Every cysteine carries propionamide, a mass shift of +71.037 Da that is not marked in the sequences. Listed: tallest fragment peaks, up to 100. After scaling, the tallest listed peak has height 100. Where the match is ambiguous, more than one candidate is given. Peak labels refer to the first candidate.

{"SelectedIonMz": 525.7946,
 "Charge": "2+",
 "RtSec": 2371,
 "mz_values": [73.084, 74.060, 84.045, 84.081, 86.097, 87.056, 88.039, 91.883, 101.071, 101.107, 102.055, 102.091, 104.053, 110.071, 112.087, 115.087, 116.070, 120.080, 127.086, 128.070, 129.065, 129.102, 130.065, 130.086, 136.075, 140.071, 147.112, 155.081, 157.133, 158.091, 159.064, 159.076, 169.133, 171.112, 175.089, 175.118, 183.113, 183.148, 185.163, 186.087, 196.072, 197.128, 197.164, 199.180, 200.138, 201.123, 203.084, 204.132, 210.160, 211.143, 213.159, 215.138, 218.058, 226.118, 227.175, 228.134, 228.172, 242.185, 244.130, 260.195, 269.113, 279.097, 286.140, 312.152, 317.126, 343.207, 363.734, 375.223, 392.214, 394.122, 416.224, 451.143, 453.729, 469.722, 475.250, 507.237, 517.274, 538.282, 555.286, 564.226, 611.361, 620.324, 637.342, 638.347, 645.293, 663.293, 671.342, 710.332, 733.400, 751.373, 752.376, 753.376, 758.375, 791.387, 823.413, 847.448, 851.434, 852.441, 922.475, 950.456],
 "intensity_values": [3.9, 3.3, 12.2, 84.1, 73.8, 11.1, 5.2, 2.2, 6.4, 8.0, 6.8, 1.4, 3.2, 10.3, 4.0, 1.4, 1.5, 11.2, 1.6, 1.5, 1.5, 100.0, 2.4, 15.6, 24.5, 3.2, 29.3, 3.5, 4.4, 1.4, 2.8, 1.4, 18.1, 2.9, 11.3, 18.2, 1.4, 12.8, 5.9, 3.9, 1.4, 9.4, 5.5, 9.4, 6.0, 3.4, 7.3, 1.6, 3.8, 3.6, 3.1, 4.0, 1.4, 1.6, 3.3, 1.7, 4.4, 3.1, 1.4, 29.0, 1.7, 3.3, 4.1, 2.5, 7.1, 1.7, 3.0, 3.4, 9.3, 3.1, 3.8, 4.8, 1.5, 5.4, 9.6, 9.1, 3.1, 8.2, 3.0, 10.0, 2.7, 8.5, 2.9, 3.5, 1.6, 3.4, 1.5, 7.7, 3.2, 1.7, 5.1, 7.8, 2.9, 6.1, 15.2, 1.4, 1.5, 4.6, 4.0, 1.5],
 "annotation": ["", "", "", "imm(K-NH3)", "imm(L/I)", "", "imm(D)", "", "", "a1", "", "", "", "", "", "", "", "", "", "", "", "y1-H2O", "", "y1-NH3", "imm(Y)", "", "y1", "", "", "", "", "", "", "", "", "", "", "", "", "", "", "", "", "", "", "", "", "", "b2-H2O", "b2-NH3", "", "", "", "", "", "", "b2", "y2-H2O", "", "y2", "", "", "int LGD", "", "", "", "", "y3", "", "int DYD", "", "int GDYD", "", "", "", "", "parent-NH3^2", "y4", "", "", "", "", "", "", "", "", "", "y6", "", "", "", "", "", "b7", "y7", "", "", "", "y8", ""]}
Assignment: KVLGDYDIK
Confidence in the match: 0.99
Could also be: nothing close
Formula: C48H79N11O15
Theoretical neutral mass: 1049.5757 Da
Intensity explained: 55%
Bond coverage: 7 of 8
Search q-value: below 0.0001
Protein match: Synapsin-2 (SYN2, Q92777)
Protein positions: 134-142
Precursor neutral mass: 1049.575 Da

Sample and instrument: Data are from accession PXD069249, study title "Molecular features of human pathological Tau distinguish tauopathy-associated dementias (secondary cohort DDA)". The sample was obtained from Homo sapiens. Experimental condition: material: brain tissue, Brodmann area 39; extract: sarkosyl-insoluble fraction; clinical group: corticobasal degeneration. Proteolytic enzyme: trypsin. MS/MS on Q Exactive HF, fragmentation by HCD.